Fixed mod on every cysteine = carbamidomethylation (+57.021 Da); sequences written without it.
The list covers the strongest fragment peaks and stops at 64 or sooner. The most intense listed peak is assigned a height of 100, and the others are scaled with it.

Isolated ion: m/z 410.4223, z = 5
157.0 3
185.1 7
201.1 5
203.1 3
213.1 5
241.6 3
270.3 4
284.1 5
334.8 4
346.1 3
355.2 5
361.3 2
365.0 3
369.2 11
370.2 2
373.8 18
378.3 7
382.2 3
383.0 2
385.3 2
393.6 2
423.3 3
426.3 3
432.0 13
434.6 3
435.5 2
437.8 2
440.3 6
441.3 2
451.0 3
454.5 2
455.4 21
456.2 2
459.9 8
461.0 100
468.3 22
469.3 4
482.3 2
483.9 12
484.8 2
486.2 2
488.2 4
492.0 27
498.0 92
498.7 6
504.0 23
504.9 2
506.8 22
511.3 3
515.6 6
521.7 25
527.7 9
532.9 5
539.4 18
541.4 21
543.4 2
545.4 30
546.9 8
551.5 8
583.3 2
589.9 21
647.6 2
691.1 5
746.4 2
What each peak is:
- y4, 482.3
- y10²⁺, 589.9
- y11³⁺ +D, 432.0
- y12³⁺ +S, 461.0
- y13³⁺ +E, 504.0
- y14³⁺ +A, 527.7
- b3 +VLA, 284.1
- b5 +LA, 468.3
- b6 +A, 539.4
- y15-H2O³⁺, 545.4
- y9²⁺ or b11²⁺, 541.4
- b5+i, 469.3
Possible sequences:
1) VLALAAESDPNVRTEGHLR (prob. 99%)
Chemical formula: C87H146N28O29
Intensity explained: 41%
Cleavages seen: 7 of 18
Stretches of unproven order: V1-A3, L4-A5, P10-E15, G16-R19

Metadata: Species listed for the study: Mus musculus and Rattus norvegicus. Sample conditions: material: brain membrane fraction; treatment: affinity purification with anti-NRX1-3; method: Orbitrap Elite, CID top10. Cleaved with trypsin. The technique used to fragment the peptides was CID. Fragment m/z values are accurate only to about 0.5.